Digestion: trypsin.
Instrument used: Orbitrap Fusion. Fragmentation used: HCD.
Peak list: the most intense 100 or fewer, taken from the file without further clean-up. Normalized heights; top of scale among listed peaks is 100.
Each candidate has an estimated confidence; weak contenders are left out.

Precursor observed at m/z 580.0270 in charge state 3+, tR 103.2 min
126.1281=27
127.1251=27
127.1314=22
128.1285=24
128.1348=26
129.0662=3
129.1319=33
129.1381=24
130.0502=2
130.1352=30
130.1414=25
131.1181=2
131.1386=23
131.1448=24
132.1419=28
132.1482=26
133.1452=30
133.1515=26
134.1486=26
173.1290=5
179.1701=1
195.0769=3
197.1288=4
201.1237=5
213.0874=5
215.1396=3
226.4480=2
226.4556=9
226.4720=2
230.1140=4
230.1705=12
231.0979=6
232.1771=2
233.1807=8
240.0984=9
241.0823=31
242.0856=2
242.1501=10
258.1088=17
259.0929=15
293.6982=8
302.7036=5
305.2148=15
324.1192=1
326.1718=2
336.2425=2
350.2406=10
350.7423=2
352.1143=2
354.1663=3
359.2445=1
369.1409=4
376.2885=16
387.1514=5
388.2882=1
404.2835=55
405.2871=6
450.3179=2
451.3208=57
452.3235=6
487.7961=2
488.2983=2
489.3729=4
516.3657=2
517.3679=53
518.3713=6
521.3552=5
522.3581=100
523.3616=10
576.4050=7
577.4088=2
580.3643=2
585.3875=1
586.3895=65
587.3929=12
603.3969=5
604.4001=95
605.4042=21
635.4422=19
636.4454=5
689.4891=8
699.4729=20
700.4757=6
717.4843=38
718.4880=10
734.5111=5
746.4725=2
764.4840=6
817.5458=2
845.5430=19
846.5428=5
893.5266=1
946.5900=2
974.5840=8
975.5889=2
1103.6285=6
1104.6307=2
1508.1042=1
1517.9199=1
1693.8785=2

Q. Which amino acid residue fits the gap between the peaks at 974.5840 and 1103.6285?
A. A residue mass of 129.0426, that of glutamate (E), matches the observed gap of 129.0445.

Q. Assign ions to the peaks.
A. 522.3581 is y2, 604.4001 is b3, 586.3895 is b3-H2O, 451.3208 is y1, 404.2835 is b1, 517.3679 is b2, 717.4843 is b4, 129.1319 is reporter, 241.0823 is EE-H2O internal, 130.1352 is reporter, 133.1452 is reporter, 132.1419 is reporter, 127.1251 is reporter, 126.1281 is reporter, 133.1515 is reporter, 132.1482 is reporter, 128.1348 is reporter, 134.1486 is reporter, 130.1414 is reporter, 131.1448 is reporter, 128.1285 is reporter, 129.1381 is reporter, 131.1386 is reporter, 127.1314 is reporter, 605.4042 is b3 13C, 699.4729 is b4-H2O, 635.4422 is y3, 845.5430 is b5, 258.1088 is QE internal, 376.2885 is a1, 305.2148 is intact tag, 259.0929 is EE internal, 587.3929 is b3-H2O 13C, 523.3616 is y2 13C, 242.1501 is LQ internal, 718.4880 is b4 13C, 240.0984 is QE-H2O internal, 974.5840 is b6, 689.4891 is a4, 576.4050 is a3, 518.3713 is b2 13C, 1103.6285 is b7, 452.3235 is y1 13C, 764.4840 is y4, 700.4757 is b4-H2O 13C, 405.2871 is b1 13C, 231.0979 is EE-CO internal, 173.1290 is LS-CO internal, 846.5428 is b5 13C, 201.1237 is LS internal, 387.1514 is QEE internal, 636.4454 is y3 13C, 489.3729 is a2, 230.1140 is QE-CO internal, 369.1409 is QEE-H2O internal, 242.0856 is EE-H2O internal 13C, 975.5889 is b6 13C, 817.5458 is a5, 746.4725 is y4-H2O, 946.5900 is a6, 577.4088 is a3 13C, 1104.6307 is b7 13C, 893.5266 is y5

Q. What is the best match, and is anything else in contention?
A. (tmtpro)-VLSLQEEIAK(tmtpro), almost certain, 99%

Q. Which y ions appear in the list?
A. y1, y2, y3, y4 and y5.

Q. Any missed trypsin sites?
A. None were missed.